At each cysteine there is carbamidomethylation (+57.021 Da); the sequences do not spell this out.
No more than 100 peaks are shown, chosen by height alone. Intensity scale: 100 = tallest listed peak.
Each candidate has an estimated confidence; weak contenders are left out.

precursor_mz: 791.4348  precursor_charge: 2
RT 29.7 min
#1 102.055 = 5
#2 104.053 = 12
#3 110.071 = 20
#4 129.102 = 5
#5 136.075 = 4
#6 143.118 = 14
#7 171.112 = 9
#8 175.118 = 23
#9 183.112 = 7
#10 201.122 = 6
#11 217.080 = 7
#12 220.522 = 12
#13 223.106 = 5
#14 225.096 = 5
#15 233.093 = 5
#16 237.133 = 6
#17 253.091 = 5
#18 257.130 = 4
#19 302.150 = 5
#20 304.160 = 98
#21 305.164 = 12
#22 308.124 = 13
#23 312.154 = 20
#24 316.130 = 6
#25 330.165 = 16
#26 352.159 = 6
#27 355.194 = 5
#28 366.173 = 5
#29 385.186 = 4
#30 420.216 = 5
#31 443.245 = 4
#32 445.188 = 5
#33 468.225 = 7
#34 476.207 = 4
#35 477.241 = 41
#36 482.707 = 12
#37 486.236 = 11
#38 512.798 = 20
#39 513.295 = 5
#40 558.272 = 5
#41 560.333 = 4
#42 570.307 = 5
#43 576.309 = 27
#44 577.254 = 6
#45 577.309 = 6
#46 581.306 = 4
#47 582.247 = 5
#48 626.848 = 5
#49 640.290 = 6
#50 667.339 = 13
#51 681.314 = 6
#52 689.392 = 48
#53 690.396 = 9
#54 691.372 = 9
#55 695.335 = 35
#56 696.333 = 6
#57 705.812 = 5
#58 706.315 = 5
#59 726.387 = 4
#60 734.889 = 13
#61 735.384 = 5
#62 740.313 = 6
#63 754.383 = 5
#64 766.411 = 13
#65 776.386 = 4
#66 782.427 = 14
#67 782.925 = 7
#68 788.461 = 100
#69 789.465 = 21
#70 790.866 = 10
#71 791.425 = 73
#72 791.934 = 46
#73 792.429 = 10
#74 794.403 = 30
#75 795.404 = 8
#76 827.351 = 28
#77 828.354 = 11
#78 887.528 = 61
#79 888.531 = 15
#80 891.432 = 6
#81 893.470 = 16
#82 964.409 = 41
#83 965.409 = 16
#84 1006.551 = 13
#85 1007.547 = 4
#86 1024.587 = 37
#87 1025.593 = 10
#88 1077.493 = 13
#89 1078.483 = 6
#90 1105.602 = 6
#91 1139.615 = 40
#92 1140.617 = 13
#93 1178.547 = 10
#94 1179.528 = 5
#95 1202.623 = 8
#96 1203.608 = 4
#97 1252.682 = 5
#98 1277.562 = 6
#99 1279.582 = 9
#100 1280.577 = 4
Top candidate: LSEIDHVVLVGGSTR
Est. probability: 99%
Chemical formula: C68H116N20O23
Intensity explained: 57%
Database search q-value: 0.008
Measured neutral mass: 1580.855 Da
Cleavage: one end was not made by the enzyme
Fragment assignments: immonium E = 102.055; immonium H = 110.071; y1 = 175.118; b2-H2O = 183.112; b2 = 201.122; internal SE = 217.080; internal DH-CO = 225.096; internal HV = 237.133; internal DH = 253.091; b3-H2O = 312.154; b3 = 330.165; internal DHV = 352.159; internal IDH = 366.173; y4 = 420.216; b4 = 443.245; internal SEID = 445.188; y5 = 477.241; y10++ = 512.798; y10++ 13C = 513.295; b5 = 558.272; y11++ = 570.307; y6 = 576.309; y6 13C = 577.309; y12++ = 626.848; a6 = 667.339; y7 = 689.392; y7 13C = 690.396; y13++ = 691.372; b6 = 695.335; b6 13C = 696.333; y14++ = 734.889; y14++ 13C = 735.384; a7 = 766.411; b7-H2O = 776.386; prec-H2O++ = 782.427; prec-H2O++ 13C = 782.925; y8 = 788.461; y8 13C = 789.465; b7 = 794.403; b7 13C = 795.404; y9 = 887.528; y9 13C = 888.531; b8 = 893.470; b9 = 1006.551; b9 13C = 1007.547; y10 = 1024.587; y10 13C = 1025.593; y11 = 1139.615; y11 13C = 1140.617

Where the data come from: The digest was prepared with trypsin.